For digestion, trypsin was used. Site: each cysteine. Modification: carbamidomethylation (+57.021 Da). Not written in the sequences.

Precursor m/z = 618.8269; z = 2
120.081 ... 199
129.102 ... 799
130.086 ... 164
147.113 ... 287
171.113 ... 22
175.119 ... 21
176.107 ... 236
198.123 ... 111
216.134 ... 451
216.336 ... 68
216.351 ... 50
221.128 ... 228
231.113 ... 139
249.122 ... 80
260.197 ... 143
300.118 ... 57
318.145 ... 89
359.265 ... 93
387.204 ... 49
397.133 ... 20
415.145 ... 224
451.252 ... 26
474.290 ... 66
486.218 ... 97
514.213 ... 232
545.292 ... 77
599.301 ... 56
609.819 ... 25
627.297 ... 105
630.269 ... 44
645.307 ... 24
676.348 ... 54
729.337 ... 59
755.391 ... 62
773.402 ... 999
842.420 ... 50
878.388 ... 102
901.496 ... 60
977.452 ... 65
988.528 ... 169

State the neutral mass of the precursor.
1235.639 Da, the result of (m/z minus 1.00728) times 2.

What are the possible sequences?
FTSKPSDDVLK
Probability: 0.99

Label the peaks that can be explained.
F immonium 120.081, y1-H2O 129.102, y1-NH3 130.086, y1 147.113, int(SK-H2O) 198.123, int(SK) 216.134, a2 221.128, b2-H2O 231.113, b2 249.122, y2 260.197, int(PSD) 300.118, b3-H2O 318.145, y3 359.265, y7++ 387.204, int(PSDD) 415.145, y8++ 451.252, y4 474.290, int(PSDDV) 514.213, y10++ 545.292, precursor-H2O++ 609.819, int(PSDDVL) 627.297, y6 676.348, y7-H2O 755.391, y7 773.402, b8 878.388, y8 901.496, b9 977.452, y9 988.528

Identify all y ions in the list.
y1, y2, y3, y4, y6, y7, y8, y9 and y10.

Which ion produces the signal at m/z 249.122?
m/z 249.122: b2, the first 2 residues (FT), charge 1+.

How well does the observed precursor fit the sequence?
Error -0.4 ppm vs. calculated m/z 618.8272.

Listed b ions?
b2, b8 and b9.